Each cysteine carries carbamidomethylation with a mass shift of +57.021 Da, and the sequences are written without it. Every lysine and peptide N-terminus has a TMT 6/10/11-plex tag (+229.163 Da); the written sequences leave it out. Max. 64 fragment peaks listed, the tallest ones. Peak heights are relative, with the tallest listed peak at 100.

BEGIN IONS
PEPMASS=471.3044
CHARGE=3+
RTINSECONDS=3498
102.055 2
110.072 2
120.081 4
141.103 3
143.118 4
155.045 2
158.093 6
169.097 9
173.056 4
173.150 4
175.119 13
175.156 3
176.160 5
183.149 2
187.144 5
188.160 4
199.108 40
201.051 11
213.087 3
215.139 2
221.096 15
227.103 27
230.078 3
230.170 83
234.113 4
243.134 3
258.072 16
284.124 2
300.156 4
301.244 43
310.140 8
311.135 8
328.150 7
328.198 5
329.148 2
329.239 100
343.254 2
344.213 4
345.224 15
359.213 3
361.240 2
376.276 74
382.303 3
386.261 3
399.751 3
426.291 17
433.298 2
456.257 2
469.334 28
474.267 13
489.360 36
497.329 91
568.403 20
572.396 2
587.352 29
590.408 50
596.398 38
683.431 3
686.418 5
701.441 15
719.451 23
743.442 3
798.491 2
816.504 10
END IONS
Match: VPAVPETLK (0.99)
Modifications: only the fixed ones
Molecular formula: C60[13C]8H116N12[15N]2O17
Theoretical neutral mass: 1410.8852 Da
Precursor error: +4.4 ppm
Organism: Mus musculus
Measured neutral mass: 1410.891 Da
Residues the ladder does not order: none
Peaks accounted for:
y1: 376.276
y2: 489.360
y3: 590.408
y4: 719.451
y5: 816.504
b1: 329.239
b2: 426.291
b3: 497.329
b4: 596.398
y3-18: 572.396
y4-18: 701.441
y5-18: 798.491
y5-18^2: 399.751
a1: 301.244
a3: 469.334
a4: 568.403
int(PA-28): 141.103
int(PA): 169.097
int(TL-28): 187.144
int(PE-28): 199.108
int(TL): 215.139
int(PE): 227.103
int(PET-18): 310.140
int(PET): 328.150
imm E: 102.055
tag ion: 230.170

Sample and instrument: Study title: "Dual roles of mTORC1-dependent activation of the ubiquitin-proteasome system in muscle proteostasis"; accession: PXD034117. The material is from Mus musculus. Experimental condition: material: skeletal muscle. Digestion was done with trypsin. Source instrument: Q Exactive HF.